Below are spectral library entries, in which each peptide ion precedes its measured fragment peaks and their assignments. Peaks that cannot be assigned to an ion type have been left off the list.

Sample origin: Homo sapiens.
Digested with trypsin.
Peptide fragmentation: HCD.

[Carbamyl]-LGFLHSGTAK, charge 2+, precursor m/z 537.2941
120.081 ... 100 imm. F,
129.103 ... 44 a1+,
130.087 ... 14 y1-NH3+,
147.113 ... 21 y1+,
157.098 ... 17 b1+,
214.119 ... 20 b2+,
300.658 ... 14 y6++,
318.181 ... 8 internal GFL,
430.734 ... 8 y8++,
459.245 ... 30 y9++,
463.253 ... 33 y5+,
600.310 ... 58 y6+,
713.396 ... 41 y7+,
838.418 ... 7 b8-H2O+,
860.479 ... 7 y8+,
917.483 ... 35 y9+
Confidence in the match: confident, 99%

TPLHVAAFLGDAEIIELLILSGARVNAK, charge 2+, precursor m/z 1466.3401
110.072 ... 20 imm. H,
421.256 ... 26 a4+,
449.251 ... 74 b4+,
520.327 ... 27 a5+,
530.309 ... 25 b5-H2O+,
548.320 ... 100 b5+,
619.357 ... 67 b6+,
690.393 ... 77 b7+,
715.423 ... 20 y7+,
802.453 ... 37 y8+,
837.463 ... 74 b8+,
915.540 ... 49 y9+,
950.546 ... 86 b9+,
1028.627 ... 32 y10+,
1122.596 ... 59 b11+,
1141.702 ... 23 y11+,
1193.641 ... 18 b12+,
1254.792 ... 25 y12+,
1310.750 ... 51 y25++,
1322.674 ... 24 b13+,
1383.823 ... 27 y13+,
1435.765 ... 24 b14+,
1457.336 ... 36 prec-H2O++,
1457.831 ... 90 prec-NH3++,
1496.917 ... 28 y14+,
1609.995 ... 20 y15+,
1610.996 ... 22 y15+ M+1,
1739.044 ... 20 y16+,
1810.079 ... 60 y17+,
1982.141 ... 73 y19+,
2242.289 ... 33 y21+,
2313.319 ... 26 y22+,
2384.354 ... 38 y23+,
2385.357 ... 65 y23+ M+1
Confidence in the match: confident, 99%

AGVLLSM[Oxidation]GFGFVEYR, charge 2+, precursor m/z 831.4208
101.072 ... 9 a2+,
102.056 ... 7 imm. E,
120.081 ... 56 imm. F,
136.076 ... 48 imm. Y,
158.093 ... 7 y1-NH3+,
175.119 ... 41 y1+,
183.113 ... 18 internal LS-H2O,
199.181 ... 19 internal LL-CO,
200.139 ... 7 a3+,
201.124 ... 21 internal LS,
227.175 ... 9 internal LL,
228.134 ... 100 b3+,
270.179 ... 13 internal GVL,
313.223 ... 29 a4+,
338.182 ... 55 y2+,
341.217 ... 27 b4+,
467.226 ... 18 y3+,
566.291 ... 8 y4+,
770.377 ... 37 y6+,
917.456 ... 8 y7+,
974.467 ... 42 y8+,
1057.513 ... 18 y9-CH4SO+,
1144.548 ... 62 y10-CH4SO+,
1208.551 ... 15 y10+,
1257.630 ... 20 y11-CH4SO+
Confidence in the match: confident, 99%